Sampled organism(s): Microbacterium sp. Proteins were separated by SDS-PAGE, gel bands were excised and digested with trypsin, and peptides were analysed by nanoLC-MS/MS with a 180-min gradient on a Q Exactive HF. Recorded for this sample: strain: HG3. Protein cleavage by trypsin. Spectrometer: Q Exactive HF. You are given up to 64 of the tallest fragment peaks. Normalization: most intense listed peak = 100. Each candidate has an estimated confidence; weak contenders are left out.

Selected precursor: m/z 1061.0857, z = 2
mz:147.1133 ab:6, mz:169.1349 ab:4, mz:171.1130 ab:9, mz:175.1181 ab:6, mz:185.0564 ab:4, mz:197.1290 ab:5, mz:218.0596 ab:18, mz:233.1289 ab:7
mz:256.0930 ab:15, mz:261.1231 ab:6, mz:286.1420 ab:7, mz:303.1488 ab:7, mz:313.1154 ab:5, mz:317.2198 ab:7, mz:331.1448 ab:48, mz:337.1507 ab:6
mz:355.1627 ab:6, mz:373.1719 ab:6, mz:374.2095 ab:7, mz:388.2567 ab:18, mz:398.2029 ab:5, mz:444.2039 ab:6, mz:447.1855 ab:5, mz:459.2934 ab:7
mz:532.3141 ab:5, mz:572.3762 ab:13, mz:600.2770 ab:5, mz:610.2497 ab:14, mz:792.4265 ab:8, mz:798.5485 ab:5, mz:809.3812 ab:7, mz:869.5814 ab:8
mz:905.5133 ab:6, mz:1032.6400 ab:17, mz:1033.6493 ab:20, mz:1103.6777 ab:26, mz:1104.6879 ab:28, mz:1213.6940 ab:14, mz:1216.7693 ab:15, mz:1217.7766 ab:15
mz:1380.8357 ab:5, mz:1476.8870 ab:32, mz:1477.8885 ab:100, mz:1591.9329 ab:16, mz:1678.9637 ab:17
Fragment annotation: 147.11 -> y1, 317.22 -> y3, 388.26 -> y4, 459.29 -> y5, 572.38 -> y6, 798.55 -> y8, 869.58 -> y9, 1032.64 -> y10, 1103.68 -> y11, 1216.77 -> y12, 1476.89 -> y14, 171.11 -> b2, 286.14 -> b3, 373.17 -> b4, 444.20 -> b5, 355.16 -> b4-18, 374.21 -> int(PYL), 1033.65 -> y10 13C, 1104.69 -> y11 13C, 1217.78 -> y12 13C
Peptide: GIDSASNPYLAYALLLAAGLK - almost certain
Modified residues: none
Formula: C98H157N23O29
Precursor mass error: +2.4 ppm
Backbone bonds with an ion: 15 of 20
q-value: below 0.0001